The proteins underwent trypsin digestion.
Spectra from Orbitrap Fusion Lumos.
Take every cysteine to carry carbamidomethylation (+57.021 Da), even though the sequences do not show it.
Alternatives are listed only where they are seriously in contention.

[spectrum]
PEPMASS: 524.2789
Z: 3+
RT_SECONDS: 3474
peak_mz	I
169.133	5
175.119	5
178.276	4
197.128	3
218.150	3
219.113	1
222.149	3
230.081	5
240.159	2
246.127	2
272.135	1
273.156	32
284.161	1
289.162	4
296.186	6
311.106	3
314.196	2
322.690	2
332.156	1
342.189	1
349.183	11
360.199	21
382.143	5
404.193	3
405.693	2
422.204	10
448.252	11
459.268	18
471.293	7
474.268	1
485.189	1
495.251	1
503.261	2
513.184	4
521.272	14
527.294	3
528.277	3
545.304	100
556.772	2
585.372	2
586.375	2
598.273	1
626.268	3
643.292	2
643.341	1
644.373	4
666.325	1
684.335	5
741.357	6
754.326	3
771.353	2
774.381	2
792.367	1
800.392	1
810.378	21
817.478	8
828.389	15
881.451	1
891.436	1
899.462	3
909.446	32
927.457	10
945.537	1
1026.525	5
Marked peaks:
  175.119 y1+
  349.183 y3+
  448.252 y4+
  545.304 y5+
  273.156 y5++
  644.373 y6+
  322.690 y6++
  422.204 b3+
  521.272 b4+
  684.335 b5+
  741.357 b6+
  828.389 b7+
  927.457 b8+
  1026.525 b9+
  332.156 y3-NH3+
  527.294 y5-H2O+
  528.277 y5-NH3+
  404.193 b3-H2O+
  503.261 b4-H2O+
  666.325 b5-H2O+
  810.378 b7-H2O+
  405.693 b7-H2O++
  909.446 b8-H2O+
  800.392 a7+
  899.462 a8+
  169.133 internal-VP-CO
  197.128 internal-VP
  284.161 internal-PVS
Best candidate: [Acetyl]-ELHVYGSVVPVSSR, probability 0.85
PTMs: acetylation on the N-terminus
Formula: C70H111N19O22
Calculated monoisotopic mass: 1569.8151 Da
Precursor mass error: -0.2 ppm
Matched intensity: 71%
Measured neutral mass: 1569.815 Da